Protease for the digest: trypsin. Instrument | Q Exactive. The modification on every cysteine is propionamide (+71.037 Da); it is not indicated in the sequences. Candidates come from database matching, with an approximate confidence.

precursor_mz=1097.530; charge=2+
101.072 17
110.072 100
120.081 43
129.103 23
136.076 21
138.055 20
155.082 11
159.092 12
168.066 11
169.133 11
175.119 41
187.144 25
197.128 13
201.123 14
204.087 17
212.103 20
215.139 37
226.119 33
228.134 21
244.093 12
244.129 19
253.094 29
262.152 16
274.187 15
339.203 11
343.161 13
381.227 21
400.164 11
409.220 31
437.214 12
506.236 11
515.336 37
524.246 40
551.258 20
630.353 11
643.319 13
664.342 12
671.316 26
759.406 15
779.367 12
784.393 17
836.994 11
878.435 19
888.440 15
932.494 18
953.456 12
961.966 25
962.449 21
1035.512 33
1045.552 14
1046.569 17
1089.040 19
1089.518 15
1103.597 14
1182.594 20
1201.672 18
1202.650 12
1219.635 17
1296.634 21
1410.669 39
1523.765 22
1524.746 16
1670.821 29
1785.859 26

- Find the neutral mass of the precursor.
  A neutral mass of 2193.045 Da follows from (m/z − 1.00728) × 2.

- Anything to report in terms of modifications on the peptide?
  No modifications to list.

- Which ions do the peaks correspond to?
  y1 +R = 175.119 | y2 +V = 274.187 | y4 +LQ = 515.336 | y5 +D = 630.353 | y6 +E = 759.406 | y7 +E = 888.440 | y8 +F = 1035.512 | y9 +F = 1182.594 | y10 +N = 1296.634 | y11 +N = 1410.669 | y12 +L = 1523.765 | y13 +F = 1670.821 | y14 +D = 1785.859 | y15(2+) +H = 961.966 | b4 = 409.220 | b5 +D = 524.246 | b6 +F = 671.316 | b7 +L = 784.393 | y15-17(2+) = 953.456 | b5-18 = 506.236 | a4 = 381.227 | a6 = 643.319 | precursor-17(2+) = 1089.040 | int TL-28 = 187.144 | int TL-18 = 197.128 | int TL = 215.139 | int LN = 228.134 | int HD = 253.094 | int HDF = 400.164 | immonium Q = 101.072 | immonium H = 110.072 | immonium F = 120.081

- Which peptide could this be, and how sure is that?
  GTLHDFLNNFFEEDLQVR
Estimated probability: 99%

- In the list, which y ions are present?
  y1, y2, y4, y5, y6, y7, y8, y9, y10, y11, y12, y13, y14 and y15.